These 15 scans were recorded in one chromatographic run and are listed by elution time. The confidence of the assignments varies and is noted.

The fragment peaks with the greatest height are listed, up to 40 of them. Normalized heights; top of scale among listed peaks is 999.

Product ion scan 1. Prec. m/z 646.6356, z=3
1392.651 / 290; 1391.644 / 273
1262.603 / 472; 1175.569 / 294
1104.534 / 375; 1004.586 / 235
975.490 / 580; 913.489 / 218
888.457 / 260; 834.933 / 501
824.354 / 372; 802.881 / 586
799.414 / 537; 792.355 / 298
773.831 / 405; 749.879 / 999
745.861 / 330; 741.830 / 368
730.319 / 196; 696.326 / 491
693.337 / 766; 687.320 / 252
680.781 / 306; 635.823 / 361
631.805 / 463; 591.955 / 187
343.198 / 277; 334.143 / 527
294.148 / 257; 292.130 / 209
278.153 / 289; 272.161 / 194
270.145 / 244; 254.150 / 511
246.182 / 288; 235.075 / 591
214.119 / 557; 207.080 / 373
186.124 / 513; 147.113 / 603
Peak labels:
| m/z | ion |
|---|---|
| 147.11 | y1 |
| 186.12 | int VN-CO |
| 207.08 | a2 |
| 214.12 | int VN |
| 235.08 | b2 |
| 246.18 | y2 |
| 270.15 | b3-CH4SO |
| 334.14 | b3 |
| 631.81 | y11(2+) |
| 687.32 | y12-H2O(2+) |
| 696.33 | y12(2+) |
| 745.86 | y13(2+) |
| 802.88 | y14(2+) |
| 888.46 | y7 |
| 975.49 | y8 |
| 1104.53 | y9 |
| 1175.57 | y10 |
| 1262.60 | y11 |
| 1391.64 | y12 |
| 1392.65 | y12 M+1 |
Sequence: M[Oxidation]SVNVESAESSW[Dioxidation]HTVVK (probable)
Precursor mass error: +0.7 ppm | From protein: Potassium binding protein Kbp (lysM, Q0KCT9) | Protein positions: 104-120 | Observed mass: 1936.885 Da | Stretches of unproven order: M1-S2, S11-V15

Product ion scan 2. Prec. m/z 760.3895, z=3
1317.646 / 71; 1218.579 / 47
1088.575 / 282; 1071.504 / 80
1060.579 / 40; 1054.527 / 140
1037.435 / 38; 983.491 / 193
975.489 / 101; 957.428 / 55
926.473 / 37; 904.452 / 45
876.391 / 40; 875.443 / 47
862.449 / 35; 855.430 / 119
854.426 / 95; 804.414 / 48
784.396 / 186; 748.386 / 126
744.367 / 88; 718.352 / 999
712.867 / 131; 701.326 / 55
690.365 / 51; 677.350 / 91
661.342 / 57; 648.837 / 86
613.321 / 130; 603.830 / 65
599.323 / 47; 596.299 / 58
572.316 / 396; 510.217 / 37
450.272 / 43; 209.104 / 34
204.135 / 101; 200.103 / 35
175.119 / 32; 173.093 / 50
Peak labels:
| m/z | ion |
|---|---|
| 173.09 | int AT |
| 175.12 | y1 |
| 200.10 | int AGA |
| 209.10 | int HA |
| 572.32 | y6 |
| 596.30 | y13(2+) |
| 613.32 | b11(2+) |
| 648.84 | b12(2+) |
| 677.35 | b13(2+) |
| 712.87 | b14(2+) |
| 748.39 | b15(2+) |
| 784.40 | y8 |
| 854.43 | b17(2+) |
| 855.43 | y9 |
| 904.45 | b8 |
| 926.47 | y10 |
| 975.49 | b9 |
| 983.49 | y11 |
| 1054.53 | y12 |
| 1060.58 | a10 |
| 1088.58 | b10 |
Sequence: [Delta:H(2)C(2)]-SGTRFDTLALHAGAAPDPATGAR (unlikely)
Observed mass: 2278.147 Da

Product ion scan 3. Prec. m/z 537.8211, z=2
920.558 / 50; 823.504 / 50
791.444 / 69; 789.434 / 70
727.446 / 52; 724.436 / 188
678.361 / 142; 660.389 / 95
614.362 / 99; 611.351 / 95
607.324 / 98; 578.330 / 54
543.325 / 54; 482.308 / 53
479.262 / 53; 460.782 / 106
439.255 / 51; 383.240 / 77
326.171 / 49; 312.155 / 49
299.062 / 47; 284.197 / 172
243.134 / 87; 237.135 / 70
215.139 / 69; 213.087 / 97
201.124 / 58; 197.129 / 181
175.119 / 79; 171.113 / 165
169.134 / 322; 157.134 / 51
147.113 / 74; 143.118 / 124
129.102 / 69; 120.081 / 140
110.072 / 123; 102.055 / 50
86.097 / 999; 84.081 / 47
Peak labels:
| m/z | ion |
|---|---|
| 86.10 | imm(L/I) |
| 143.12 | a2 |
| 171.11 | b2 |
| 175.12 | y1 |
| 197.13 | int TL-H2O |
| 215.14 | int TL |
| 284.20 | b3 |
| 543.33 | y5-CH4SO |
| 607.32 | y5 |
| 614.36 | y6-CH4SO |
| 678.36 | y6 |
| 727.45 | y7-CH4SO |
| 791.44 | y7 |
Sequence: LGLLATLAM[Oxidation]R (confident)
Precursor mass error: +0.9 ppm | From protein: DUF937 domain-containing protein (H16_A3150, Q0K6Z6) | Protein positions: 36-45 | Observed mass: 1073.628 Da | Peptide ends: one end was not made by the enzyme | Stretches of unproven order: L1-G2, T6-M9

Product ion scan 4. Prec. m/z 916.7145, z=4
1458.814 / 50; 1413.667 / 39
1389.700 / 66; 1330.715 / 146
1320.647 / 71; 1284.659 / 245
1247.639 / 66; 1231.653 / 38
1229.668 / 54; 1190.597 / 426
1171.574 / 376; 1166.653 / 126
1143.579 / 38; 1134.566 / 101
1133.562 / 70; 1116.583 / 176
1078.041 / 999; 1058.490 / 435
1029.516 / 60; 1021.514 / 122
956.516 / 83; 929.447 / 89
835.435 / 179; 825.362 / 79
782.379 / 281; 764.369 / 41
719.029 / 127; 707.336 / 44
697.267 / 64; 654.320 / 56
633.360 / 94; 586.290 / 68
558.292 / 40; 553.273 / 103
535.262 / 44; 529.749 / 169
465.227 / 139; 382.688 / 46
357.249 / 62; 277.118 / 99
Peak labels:
| m/z | ion |
|---|---|
| 277.12 | int FE |
| 357.25 | y3 |
| 382.69 | b8-H2O(2+) |
| 465.23 | b9(2+) |
| 529.75 | b10(2+) |
| 535.26 | b6-H2O |
| 553.27 | b6 |
| 558.29 | y4-NH3 |
| 586.29 | b11(2+) |
| 654.32 | b7 |
| 697.27 | int PPEEED |
| 719.03 | y17(3+) |
| 764.37 | b8-H2O |
| 782.38 | b8 |
| 835.44 | y6 |
| 929.45 | b9 |
| 1021.51 | y7 |
| 1029.52 | y16(2+) |
| 1058.49 | b10 |
| 1078.04 | y17(2+) |
| 1143.58 | a11 |
| 1171.57 | b11 |
| 1190.60 | y19(2+) |
| 1284.66 | b12 |
| 1330.72 | y10 |
| 1458.81 | y11 |
Sequence: HGATSVTQFELLPQPPEEEDKPLVWPYW[Dioxidation]PIK (probable)
Precursor mass error: -0.2 ppm | From protein: Glutamate synthase [NADPH] small chain (gltD, Q0K673) | Protein positions: 315-345 | Observed mass: 3662.829 Da | Stretches of unproven order: H1-V6, P13-Q14, P16-D20, P22-V24, P26-W28, P29-K31

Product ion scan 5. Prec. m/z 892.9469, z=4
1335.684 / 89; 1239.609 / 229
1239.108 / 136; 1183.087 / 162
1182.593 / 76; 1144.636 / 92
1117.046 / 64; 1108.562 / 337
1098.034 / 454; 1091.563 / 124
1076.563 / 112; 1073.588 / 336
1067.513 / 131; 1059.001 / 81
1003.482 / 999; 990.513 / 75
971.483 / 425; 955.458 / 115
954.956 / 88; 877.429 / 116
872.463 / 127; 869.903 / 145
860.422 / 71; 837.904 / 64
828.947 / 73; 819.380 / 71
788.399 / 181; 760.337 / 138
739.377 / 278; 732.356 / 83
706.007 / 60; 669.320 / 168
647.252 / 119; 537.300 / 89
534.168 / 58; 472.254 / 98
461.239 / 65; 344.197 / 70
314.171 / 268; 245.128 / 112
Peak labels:
| m/z | ion |
|---|---|
| 344.20 | int PFV |
| 472.25 | int PFVQ |
| 669.32 | y17(3+) |
| 760.34 | y12-NH3(2+) |
| 819.38 | y13(2+) |
| 837.90 | y14-CH4SO(2+) |
| 869.90 | y14(2+) |
| 877.43 | b8 |
| 954.96 | y16(2+) |
| 955.46 | y16(2+) M+1 |
| 971.48 | y17-CH4SO(2+) |
| 990.51 | b9 |
| 1003.48 | y17(2+) |
| 1059.00 | y18-NH3(2+) |
| 1067.51 | y18(2+) |
| 1091.56 | b10 |
| 1117.05 | y19(2+) |
| 1239.11 | y21(2+) |
| 1239.61 | y21(2+) M+1 |
| 1335.68 | b12 |
Sequence: LGSEVLDYITPFVQPGITTGEIDRLC[Carbamidomethyl]HAYM[Oxidation]R at M+1 (probable)
From protein: Methionine aminopeptidase (map, Q0KA15) | Protein positions: 20-50 | Observed mass: 3567.758 Da (M+1 peak) | Stretches of unproven order: L1-Y8, P11-F12, G16-I17, T19-R31

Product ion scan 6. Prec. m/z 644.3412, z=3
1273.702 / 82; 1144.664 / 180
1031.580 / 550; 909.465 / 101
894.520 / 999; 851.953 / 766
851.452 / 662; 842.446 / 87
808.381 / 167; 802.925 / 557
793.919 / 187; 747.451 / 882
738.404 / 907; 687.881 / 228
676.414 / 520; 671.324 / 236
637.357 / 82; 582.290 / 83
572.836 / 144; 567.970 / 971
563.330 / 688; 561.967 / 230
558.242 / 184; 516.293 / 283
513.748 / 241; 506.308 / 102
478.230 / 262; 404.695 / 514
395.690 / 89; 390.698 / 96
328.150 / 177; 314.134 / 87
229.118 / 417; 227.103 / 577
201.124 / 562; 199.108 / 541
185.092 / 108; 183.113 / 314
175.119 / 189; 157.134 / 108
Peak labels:
| m/z | ion |
|---|---|
| 175.12 | y1 |
| 199.11 | int PE-CO |
| 201.12 | a2 |
| 227.10 | int PE |
| 229.12 | b2 |
| 328.15 | int PET |
| 506.31 | y4 |
| 516.29 | y9(2+) |
| 558.24 | int PETTE |
| 563.33 | y5 |
| 567.97 | y15(3+) |
| 572.84 | y10(2+) |
| 637.36 | y11(2+) |
| 671.32 | int PETTEL |
| 676.41 | y6 |
| 687.88 | y12(2+) |
| 738.40 | y13(2+) |
| 747.45 | y7 |
| 793.92 | y14-H2O(2+) |
| 802.93 | y14(2+) |
| 842.45 | y15-H2O(2+) |
| 851.45 | y15(2+) |
| 851.95 | y15(2+) M+1 |
| 894.52 | y8 |
| 1031.58 | y9 |
| 1144.66 | y10 |
| 1273.70 | y11 |
Sequence: LDPETTELHFALGALFR at M+1 (confident)
From protein: Lipopolysaccharide assembly protein B (lapB, Q0KDH3) | Protein positions: 65-81 | Observed mass: 1930.002 Da (M+1 peak) | Stretches of unproven order: L1-D2, A14-F16

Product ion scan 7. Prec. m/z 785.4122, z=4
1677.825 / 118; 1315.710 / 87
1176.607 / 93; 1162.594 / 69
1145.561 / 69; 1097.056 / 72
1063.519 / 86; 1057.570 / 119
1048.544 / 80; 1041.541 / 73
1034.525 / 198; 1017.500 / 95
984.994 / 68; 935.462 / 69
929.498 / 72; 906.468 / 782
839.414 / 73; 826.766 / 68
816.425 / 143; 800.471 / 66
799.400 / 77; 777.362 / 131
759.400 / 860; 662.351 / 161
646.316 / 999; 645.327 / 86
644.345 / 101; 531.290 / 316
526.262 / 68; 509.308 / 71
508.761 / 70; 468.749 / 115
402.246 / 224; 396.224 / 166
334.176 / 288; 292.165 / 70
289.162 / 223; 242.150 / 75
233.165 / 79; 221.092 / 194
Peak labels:
| m/z | ion |
|---|---|
| 221.09 | b2 |
| 242.15 | int LQ |
| 289.16 | y3 |
| 292.17 | int YK |
| 334.18 | b3 |
| 396.22 | int PGLQ |
| 402.25 | y4 |
| 508.76 | y9-H2O(2+) |
| 509.31 | int PGLQI |
| 531.29 | y5 |
| 644.35 | b6-H2O |
| 645.33 | b6-NH3 |
| 646.32 | y6 |
| 662.35 | b6 |
| 759.40 | b7 |
| 799.40 | b8-NH3 |
| 816.43 | b8 |
| 839.41 | y14(2+) |
| 906.47 | y8 |
| 984.99 | y16(2+) |
| 1017.50 | y9-NH3 |
| 1034.53 | y9 |
| 1041.54 | y17(2+) |
| 1057.57 | b10 |
| 1097.06 | y18-NH3(2+) |
| 1145.56 | y10-NH3 |
| 1162.59 | y10 |
| 1315.71 | b12-H2O |
| 1677.83 | y14 |
Sequence: YGLLTNPGLQIYKPW[Trp->Kynurenin]LDQQFIDELGGR (probable)
Precursor mass error: +0.4 ppm | From protein: Argininosuccinate synthase (argG, Q0JY61) | Protein positions: 143-169 | Observed mass: 3137.620 Da | Stretches of unproven order: Y1-G2, L4-N6, L9-Q10, Y12-K13, P14-D17, F20-I21, G25-R27

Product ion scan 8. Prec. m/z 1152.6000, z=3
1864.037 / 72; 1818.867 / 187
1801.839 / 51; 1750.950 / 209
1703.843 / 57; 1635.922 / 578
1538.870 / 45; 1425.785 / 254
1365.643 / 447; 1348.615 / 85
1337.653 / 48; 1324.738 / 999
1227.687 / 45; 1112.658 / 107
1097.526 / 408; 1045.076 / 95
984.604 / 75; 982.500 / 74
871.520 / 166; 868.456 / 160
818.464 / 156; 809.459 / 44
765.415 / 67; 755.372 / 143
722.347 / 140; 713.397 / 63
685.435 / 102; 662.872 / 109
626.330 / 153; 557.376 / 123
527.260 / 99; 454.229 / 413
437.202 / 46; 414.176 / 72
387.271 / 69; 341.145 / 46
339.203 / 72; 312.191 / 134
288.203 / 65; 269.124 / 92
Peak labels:
| m/z | ion |
|---|---|
| 269.12 | int PGN |
| 288.20 | y2 |
| 312.19 | int PLT |
| 339.20 | int PQL |
| 341.15 | int PDQ |
| 387.27 | y3 |
| 414.18 | b3 |
| 454.23 | int PQLD |
| 527.26 | b4 |
| 557.38 | y5 |
| 626.33 | b5 |
| 662.87 | y11(2+) |
| 685.44 | y6 |
| 713.40 | y12(2+) |
| 755.37 | b6 |
| 809.46 | y14-H2O(2+) |
| 818.46 | y14(2+) |
| 868.46 | b7 |
| 871.52 | y7 |
| 982.50 | b8 |
| 984.60 | y8 |
| 1045.08 | y18(2+) |
| 1097.53 | b9 |
| 1112.66 | y9 |
| 1227.69 | y10 |
| 1324.74 | y11 |
| 1337.65 | a12 |
| 1348.62 | b12-NH3 |
| 1365.64 | b12 |
| 1425.79 | y12 |
| 1538.87 | y13 |
| 1635.92 | y14 |
| 1703.84 | b15 |
| 1750.95 | y15 |
| 1801.84 | b16-NH3 |
| 1818.87 | b16 |
| 1864.04 | y16 |
Sequence: FEHLVEINDPGNPQLDPLTPDQLWQGLVLR at M+2 (confident)
From protein: DUF1857 family protein (H16_A2121, Q0K9V1) | Protein positions: 5-34 | Observed mass: 3454.778 Da (M+2 peak) | Stretches of unproven order: F1-H3, P10-N12, P13-Q14, G26-L27, L29-R30

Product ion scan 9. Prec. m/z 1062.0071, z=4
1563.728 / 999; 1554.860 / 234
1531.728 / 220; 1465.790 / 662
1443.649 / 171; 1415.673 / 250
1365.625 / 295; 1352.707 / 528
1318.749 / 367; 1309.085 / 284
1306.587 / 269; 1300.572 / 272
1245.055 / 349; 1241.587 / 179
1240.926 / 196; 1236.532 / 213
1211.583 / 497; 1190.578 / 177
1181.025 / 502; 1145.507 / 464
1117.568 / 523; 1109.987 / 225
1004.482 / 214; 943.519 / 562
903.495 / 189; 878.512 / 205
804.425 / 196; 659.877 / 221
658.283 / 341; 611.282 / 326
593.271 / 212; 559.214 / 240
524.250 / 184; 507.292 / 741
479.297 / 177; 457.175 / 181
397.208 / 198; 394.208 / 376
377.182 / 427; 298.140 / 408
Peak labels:
| m/z | ion |
|---|---|
| 298.14 | int PAE |
| 377.18 | b3 |
| 394.21 | int PGPAA |
| 397.21 | int PAEV |
| 507.29 | int PGPAAL |
| 524.25 | b4 |
| 593.27 | b5-H2O |
| 611.28 | b5 |
| 1004.48 | b10 |
| 1109.99 | y19(2+) |
| 1117.57 | b11 |
| 1145.51 | y20(2+) |
| 1181.03 | y21(2+) |
| 1211.58 | y34(3+) |
| 1236.53 | y22-NH3(2+) |
| 1245.06 | y22(2+) |
| 1300.57 | y23-NH3(2+) |
| 1306.59 | y12 |
| 1309.09 | y23(2+) |
| 1365.63 | y24(2+) |
| 1443.65 | y13 |
| 1531.73 | y28-CH4SO(2+) |
| 1563.73 | y28(2+) |
Sequence: VYNFSPGPAALPAEVLQQAAEEMLSWHGTGVSVM[Oxidation]EMSHR at M+2 (possible); or VYNFSPGPAALPAEVLQQAAEEMLSWHGTGVSVMEM[Oxidation]SHR at M+2 (unlikely)
The peaks do not settle the modification site.
From protein: Phosphoserine aminotransferase (serC, Q0KDI3) | Protein positions: 34-72 | Observed mass: 4243.999 Da (M+2 peak)

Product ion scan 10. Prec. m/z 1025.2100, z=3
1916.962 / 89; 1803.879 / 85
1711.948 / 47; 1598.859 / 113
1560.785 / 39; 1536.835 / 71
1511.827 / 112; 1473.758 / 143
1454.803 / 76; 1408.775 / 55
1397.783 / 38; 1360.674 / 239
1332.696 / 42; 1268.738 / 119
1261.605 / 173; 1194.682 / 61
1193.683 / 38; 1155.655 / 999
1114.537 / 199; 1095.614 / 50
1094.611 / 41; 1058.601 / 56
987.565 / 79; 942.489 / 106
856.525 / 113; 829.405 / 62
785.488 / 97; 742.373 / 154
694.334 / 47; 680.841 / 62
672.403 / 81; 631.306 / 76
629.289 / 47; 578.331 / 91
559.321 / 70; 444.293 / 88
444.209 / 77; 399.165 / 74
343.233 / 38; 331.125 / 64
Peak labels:
| m/z | ion |
|---|---|
| 331.13 | int SGGE |
| 444.29 | y4 |
| 559.32 | y5 |
| 578.33 | y11(2+) |
| 629.29 | b5 |
| 631.31 | b11(2+) |
| 672.40 | y6 |
| 680.84 | b12(2+) |
| 742.37 | b6 |
| 785.49 | y7 |
| 829.41 | b7 |
| 856.53 | y8 |
| 942.49 | b8 |
| 987.57 | y9 |
| 1058.60 | y10 |
| 1114.54 | b10 |
| 1155.66 | y11 |
| 1261.61 | b11 |
| 1268.74 | y12 |
| 1360.67 | b12 |
| 1397.78 | y13 |
| 1454.80 | y14 |
| 1473.76 | b13 |
| 1511.83 | y15 |
| 1560.79 | b14 |
| 1598.86 | y16 |
| 1711.95 | y17 |
| 1803.88 | b17 |
| 1916.96 | b18 |
Sequence: RVDEEISLGDFVLSGGELPAMALIDAVVR at M+2 (confident)
From protein: tRNA (guanine-N(1)-)-methyltransferase (trmD, Q0KD79) | Protein positions: 130-158 | Observed mass: 3072.608 Da (M+2 peak) | Stretches of unproven order: R1-E5, G9-D10, A26-R29

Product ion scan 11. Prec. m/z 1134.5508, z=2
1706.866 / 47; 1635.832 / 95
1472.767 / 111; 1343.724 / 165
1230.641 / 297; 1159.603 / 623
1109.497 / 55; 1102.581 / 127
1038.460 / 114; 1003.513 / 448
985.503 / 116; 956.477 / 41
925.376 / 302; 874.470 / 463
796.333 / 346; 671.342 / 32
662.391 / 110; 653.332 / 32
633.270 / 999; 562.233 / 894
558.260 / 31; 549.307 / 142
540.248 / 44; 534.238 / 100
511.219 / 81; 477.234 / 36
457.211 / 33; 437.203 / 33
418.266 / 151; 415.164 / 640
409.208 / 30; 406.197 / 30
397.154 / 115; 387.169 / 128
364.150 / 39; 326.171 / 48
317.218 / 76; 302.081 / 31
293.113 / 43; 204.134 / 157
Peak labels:
| m/z | ion |
|---|---|
| 204.13 | y2 |
| 293.11 | int YE |
| 302.08 | b3 |
| 317.22 | y3 |
| 326.17 | int VEP |
| 364.15 | int AYE |
| 387.17 | a4 |
| 397.15 | b4-H2O |
| 406.20 | int YEL |
| 415.16 | b4 |
| 418.27 | y4 |
| 457.21 | int PDIM |
| 477.23 | int AYEL |
| 511.22 | int FAYE |
| 534.24 | a5 |
| 549.31 | y5 |
| 558.26 | int PDIMT |
| 562.23 | b5 |
| 633.27 | b6 |
| 662.39 | y6 |
| 671.34 | int PDIMTL |
| 796.33 | b7 |
| 874.47 | y8 |
| 925.38 | b8 |
| 985.50 | y9-H2O |
| 1003.51 | y9 |
| 1038.46 | b9 |
| 1102.58 | y10 |
| 1109.50 | b10 |
| 1159.60 | y11 |
| 1230.64 | y12 |
| 1343.72 | y13 |
| 1472.77 | y14 |
| 1635.83 | y15 |
| 1706.87 | y16 |
Sequence: C[Pyro-carbamidomethyl]GTLFAYELAGVEPDIMTLGK (likely)
Observed mass: 2267.087 Da

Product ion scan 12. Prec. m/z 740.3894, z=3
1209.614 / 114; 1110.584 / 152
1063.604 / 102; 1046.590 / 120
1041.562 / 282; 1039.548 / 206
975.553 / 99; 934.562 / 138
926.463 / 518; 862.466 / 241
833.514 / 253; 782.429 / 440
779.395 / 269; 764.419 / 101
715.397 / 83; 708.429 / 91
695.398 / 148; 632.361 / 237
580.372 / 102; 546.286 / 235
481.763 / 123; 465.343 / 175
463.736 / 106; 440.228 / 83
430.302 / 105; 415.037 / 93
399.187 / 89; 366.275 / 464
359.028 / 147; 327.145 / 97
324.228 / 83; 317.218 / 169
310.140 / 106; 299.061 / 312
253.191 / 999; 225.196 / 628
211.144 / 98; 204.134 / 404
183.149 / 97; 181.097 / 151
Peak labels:
| m/z | ion |
|---|---|
| 204.13 | y2 |
| 225.20 | a2 |
| 253.19 | b2 |
| 317.22 | y3 |
| 366.28 | b3 |
| 399.19 | int PTEA |
| 430.30 | y4 |
| 463.74 | y8(2+) |
| 465.34 | b4 |
| 580.37 | b5 |
| 632.36 | y6 |
| 695.40 | b6 |
| 715.40 | y7-CH4SO |
| 764.42 | b7-H2O |
| 779.40 | y7 |
| 782.43 | b7 |
| 862.47 | y8-CH4SO |
| 926.46 | y8 |
| 975.55 | y9-CH4SO |
| 1039.55 | y9 |
| 1046.59 | y10-CH4SO |
| 1110.58 | y10 |
Sequence: [Delta:H(2)C(2)]-ILIVDDSPTEALFM[Oxidation]SDLLGK (probable)
Precursor mass error: +0.9 ppm | From protein: Response regulator (pilH, Q0KDN6) | Protein positions: 7-26 | Observed mass: 2218.146 Da | Stretches of unproven order: I1-L2, P8-E10, S15-D16, G19-K20

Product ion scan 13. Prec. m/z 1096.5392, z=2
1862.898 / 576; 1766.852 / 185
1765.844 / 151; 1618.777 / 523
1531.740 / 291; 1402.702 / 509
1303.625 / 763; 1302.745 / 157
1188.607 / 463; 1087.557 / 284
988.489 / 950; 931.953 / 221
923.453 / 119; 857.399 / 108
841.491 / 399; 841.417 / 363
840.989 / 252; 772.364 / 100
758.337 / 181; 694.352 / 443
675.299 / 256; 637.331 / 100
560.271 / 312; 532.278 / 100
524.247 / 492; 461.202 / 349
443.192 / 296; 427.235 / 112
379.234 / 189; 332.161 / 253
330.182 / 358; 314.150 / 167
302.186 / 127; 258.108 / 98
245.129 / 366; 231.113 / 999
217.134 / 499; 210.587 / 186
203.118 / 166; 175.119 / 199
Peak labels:
| m/z | ion |
|---|---|
| 175.12 | y1 |
| 203.12 | a2 |
| 217.13 | int PF-CO |
| 231.11 | b2 |
| 245.13 | int PF |
| 302.19 | a3 |
| 314.15 | int PFS-H2O |
| 330.18 | b3 |
| 332.16 | int PFS |
| 427.24 | b4 |
| 461.20 | int PFSE |
| 524.25 | y4 |
| 560.27 | int PFSEV |
| 637.33 | y5 |
| 675.30 | int PFSEVD |
| 694.35 | y6 |
| 772.36 | b7-H2O |
| 841.42 | y7 |
| 931.95 | y16(2+) |
| 988.49 | y8 |
| 1087.56 | y9 |
| 1188.61 | y10 |
| 1303.63 | y11 |
| 1402.70 | y12 |
| 1531.74 | y13 |
| 1618.78 | y14 |
| 1765.84 | y15 |
| 1766.85 | y15 M+1 |
| 1862.90 | y16 |
Sequence: [Delta:H(2)C(2)]-FGVPFSEVDTVFFGIGYER (probable)
Precursor mass error: +0.6 ppm | From protein: Outer membrane protein assembly factor BamA (bamA, Q0KA24) | Protein positions: 554-572 | Observed mass: 2191.064 Da | Stretches of unproven order: F1-G2, G16-E18

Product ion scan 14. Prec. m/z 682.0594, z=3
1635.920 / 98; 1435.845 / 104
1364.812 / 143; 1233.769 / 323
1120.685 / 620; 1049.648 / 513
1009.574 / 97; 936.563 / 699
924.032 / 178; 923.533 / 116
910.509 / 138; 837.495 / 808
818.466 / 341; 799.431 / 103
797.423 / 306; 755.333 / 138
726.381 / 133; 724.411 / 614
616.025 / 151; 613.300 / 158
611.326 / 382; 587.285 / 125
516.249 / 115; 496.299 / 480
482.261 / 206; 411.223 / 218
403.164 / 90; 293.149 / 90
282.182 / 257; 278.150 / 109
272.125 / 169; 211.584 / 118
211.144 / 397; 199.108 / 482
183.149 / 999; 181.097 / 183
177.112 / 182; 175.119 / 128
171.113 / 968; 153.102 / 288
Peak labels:
| m/z | ion |
|---|---|
| 171.11 | a2 |
| 175.12 | y1 |
| 181.10 | b2-H2O |
| 183.15 | int PI-CO |
| 199.11 | b2 |
| 211.14 | int PI |
| 272.13 | int AEA |
| 278.15 | b3-H2O |
| 282.18 | int PIA |
| 403.16 | int AEAM |
| 411.22 | int PIAE |
| 482.26 | int PIAEA |
| 496.30 | y4 |
| 611.33 | y5 |
| 613.30 | int PIAEAM |
| 616.03 | y17(3+) |
| 724.41 | y6 |
| 818.47 | y15(2+) |
| 837.50 | y7 |
| 923.53 | y17(2+) |
| 924.03 | y17(2+) M+1 |
| 936.56 | y8 |
| 1049.65 | y9 |
| 1120.69 | y10 |
| 1233.77 | y11 |
| 1364.81 | y12 |
| 1435.85 | y13 |
| 1635.92 | y15 |
Sequence: [Delta:H(2)C(2)]-ATPIAEAMLALVLIDHALR (likely)
Observed mass: 2043.156 Da

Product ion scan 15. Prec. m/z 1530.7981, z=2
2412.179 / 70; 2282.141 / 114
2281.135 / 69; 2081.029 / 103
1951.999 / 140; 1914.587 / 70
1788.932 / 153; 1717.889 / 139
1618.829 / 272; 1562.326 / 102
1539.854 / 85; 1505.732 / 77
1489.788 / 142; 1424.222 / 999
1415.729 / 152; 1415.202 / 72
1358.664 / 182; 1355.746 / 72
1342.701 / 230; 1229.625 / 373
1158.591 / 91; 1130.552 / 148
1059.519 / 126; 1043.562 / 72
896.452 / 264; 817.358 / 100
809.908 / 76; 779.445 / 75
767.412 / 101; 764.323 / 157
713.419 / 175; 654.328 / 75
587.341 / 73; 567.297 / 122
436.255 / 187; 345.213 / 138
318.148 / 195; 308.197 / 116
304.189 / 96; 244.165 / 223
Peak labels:
| m/z | ion |
|---|---|
| 244.17 | y2 |
| 308.20 | int PPI |
| 345.21 | y3 |
| 436.26 | int PPIQ |
| 567.30 | int PPIQM |
| 587.34 | y5 |
| 654.33 | int PPIQMS |
| 779.45 | b7 |
| 809.91 | y14(2+) |
| 1043.56 | y9 |
| 1158.59 | y10 |
| 1229.63 | y11 |
| 1342.70 | b12 |
| 1415.20 | y25-H2O(2+) |
| 1415.73 | y25-NH3(2+) |
| 1424.22 | y25(2+) |
| 1489.79 | y13 |
| 1618.83 | y14 |
| 1717.89 | b15 |
| 1788.93 | y16 |
| 1952.00 | y17 |
| 2081.03 | y18 |
| 2281.14 | y20 |
| 2282.14 | y20 M+1 |
| 2412.18 | y21 |
Sequence: LVPPIQMSLEYAVEFIADDELVELTPK at M+1 (confident)
From protein: Large ribosomal subunit assembly factor BipA (typA, Q0K9D1) | Protein positions: 558-584 | Observed mass: 3059.582 Da (M+1 peak) | Stretches of unproven order: L1-V2, P3-Q6, S8-L9, D19-V22, E23-L24, P26-K27

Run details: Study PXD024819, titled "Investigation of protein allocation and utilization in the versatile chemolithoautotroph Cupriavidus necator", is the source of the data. The biological source of the sample is Cupriavidus necator H16. Proteins were digested with trypsin. MS2 spectra: HCD, acquired on Q Exactive HF.